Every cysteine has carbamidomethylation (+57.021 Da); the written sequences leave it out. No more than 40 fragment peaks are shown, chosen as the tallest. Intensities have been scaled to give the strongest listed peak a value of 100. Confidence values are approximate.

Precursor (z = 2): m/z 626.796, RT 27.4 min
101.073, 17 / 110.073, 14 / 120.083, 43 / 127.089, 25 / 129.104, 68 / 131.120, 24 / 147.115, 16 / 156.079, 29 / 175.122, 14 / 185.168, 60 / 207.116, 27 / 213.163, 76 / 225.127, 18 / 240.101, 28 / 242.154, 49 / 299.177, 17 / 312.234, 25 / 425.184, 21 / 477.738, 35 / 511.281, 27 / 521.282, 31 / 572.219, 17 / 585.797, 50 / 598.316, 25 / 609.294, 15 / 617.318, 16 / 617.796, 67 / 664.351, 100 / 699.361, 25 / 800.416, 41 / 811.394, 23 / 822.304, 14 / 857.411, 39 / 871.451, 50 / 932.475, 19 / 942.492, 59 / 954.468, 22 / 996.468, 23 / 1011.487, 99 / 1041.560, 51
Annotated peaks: 175.122 = y1 | 664.351 = y6 | 996.468 = y9 | 240.101 = b2-NH3 | 425.184 = b4-NH3 | 572.219 = b5-NH3 | 101.073 = a1 | 617.796 = precursor-H2O^2 | 120.083 = imm F
Top hit: QQGQM[Oxidation]PGSTFR, probability 0.90
Modified residues: oxidation on M5 | Calculated mass: 1251.5666 Da | Share of listed intensity explained: 23% | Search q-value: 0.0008 | Protein: MerR family transcriptional regulator (CNY62_12175, A0A291C0R1) | Protein positions: 108-118 | Taxon: Brochothrix thermosphacta | Measured neutral mass: 1251.577 Da

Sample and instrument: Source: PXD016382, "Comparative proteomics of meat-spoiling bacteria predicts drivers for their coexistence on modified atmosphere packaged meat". The sample: material: bacterial cells; medium: meat simulation medium; time: exponential growth phase. Proteins were proteolysed with trypsin. Peptides were fragmented with HCD and the spectra were recorded on Q Exactive HF-X.